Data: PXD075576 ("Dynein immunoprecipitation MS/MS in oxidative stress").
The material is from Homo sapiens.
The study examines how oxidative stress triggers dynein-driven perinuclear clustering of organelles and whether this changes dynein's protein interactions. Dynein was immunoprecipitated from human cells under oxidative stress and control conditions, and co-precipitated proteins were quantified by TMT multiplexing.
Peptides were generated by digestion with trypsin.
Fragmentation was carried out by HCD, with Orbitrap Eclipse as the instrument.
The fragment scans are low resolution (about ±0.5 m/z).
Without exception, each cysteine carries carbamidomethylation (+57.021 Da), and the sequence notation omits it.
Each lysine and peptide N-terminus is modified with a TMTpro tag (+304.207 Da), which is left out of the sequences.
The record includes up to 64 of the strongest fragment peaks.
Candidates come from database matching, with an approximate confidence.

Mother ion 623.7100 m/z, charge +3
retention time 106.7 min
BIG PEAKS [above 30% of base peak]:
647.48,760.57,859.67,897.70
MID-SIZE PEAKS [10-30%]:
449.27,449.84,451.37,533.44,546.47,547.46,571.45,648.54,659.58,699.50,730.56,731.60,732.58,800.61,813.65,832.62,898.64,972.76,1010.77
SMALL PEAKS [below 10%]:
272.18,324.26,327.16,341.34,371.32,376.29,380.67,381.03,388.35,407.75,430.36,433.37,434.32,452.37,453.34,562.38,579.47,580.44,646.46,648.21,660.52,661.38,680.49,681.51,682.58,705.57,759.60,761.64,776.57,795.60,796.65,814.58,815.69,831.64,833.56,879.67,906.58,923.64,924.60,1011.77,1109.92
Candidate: EVNIVLPTQSIVPR
P(correct): 99%
Intensity explained: 59%; Bond coverage: 11 of 13; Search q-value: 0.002; Organism: Homo sapiens; Order taken from the database: S10-I11, P13-R14
Fragment ions:
272.18,y(2)
371.32,y(3)
571.45,y(5)
699.50,y(6)
800.61,y(7)
897.70,y(8)
449.27,y(8)++
1010.77,y(9)
1109.92,y(10)
434.32,b(1)
533.44,b(2)
647.48,b(3)
760.57,b(4)
859.67,b(5)
972.76,b(6)
546.47,y(10)-H2O++
831.64,a(5)
761.64,b(4) isotope
898.64,y(8) isotope
1011.77,y(9) isotope